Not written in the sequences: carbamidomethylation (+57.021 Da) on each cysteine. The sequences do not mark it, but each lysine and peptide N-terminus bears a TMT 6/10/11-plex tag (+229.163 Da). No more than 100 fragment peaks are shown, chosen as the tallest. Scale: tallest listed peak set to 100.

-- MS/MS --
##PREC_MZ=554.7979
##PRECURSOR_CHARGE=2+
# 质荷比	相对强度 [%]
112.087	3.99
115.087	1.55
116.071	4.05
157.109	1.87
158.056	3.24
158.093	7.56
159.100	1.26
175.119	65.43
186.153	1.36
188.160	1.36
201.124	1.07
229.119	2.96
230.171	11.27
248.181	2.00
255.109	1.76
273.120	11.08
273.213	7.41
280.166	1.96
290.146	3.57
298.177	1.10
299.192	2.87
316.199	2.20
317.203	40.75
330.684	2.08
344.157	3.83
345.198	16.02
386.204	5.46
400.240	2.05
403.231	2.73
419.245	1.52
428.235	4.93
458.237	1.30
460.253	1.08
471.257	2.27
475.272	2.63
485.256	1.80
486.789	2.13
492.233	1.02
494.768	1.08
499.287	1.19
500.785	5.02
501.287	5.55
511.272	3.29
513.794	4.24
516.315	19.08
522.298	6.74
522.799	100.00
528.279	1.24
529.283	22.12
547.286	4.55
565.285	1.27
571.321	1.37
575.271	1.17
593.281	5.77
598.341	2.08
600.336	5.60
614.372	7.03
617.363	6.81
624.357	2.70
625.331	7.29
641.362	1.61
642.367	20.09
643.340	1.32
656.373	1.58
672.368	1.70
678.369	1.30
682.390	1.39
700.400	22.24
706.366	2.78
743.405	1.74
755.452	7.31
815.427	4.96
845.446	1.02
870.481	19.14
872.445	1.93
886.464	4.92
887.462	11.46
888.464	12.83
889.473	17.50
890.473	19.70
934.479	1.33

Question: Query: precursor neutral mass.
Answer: Neutral mass: 1107.581 Da; formula: (m/z − 1.00728) × 2.

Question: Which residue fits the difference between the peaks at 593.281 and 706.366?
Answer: Gap 113.085: leucine or isoleucine (L/I), residue mass 113.084.

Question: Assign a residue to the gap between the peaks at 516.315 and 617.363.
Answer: The gap equals 101.048 and corresponds to threonine (T), which has a residue mass of 101.048.

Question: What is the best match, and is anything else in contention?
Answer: N(+0.98)M(+15.99)TILN(+0.98)R (0.99)

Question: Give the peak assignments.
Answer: {"112.087": "R-17 immonium", "157.109": "y1-18", "158.093": "y1-17", "175.119": "y1", "230.171": "cleaved tag", "273.120": "y2-17", "290.146": "y2", "317.203": "a1", "345.198": "b1", "386.204": "y3-17", "403.231": "y3", "428.235": "b2-64", "492.233": "b2", "499.287": "y4-17", "516.315": "y4", "522.799": "prec-64^2", "529.283": "b3-64", "565.285": "a3", "575.271": "b3-18", "593.281": "b3", "600.336": "y5-17", "617.363": "y5", "642.367": "b4-64", "678.369": "a4", "700.400": "y6-64", "706.366": "b4", "755.452": "b5-64", "870.481": "b6-64", "934.479": "b6"}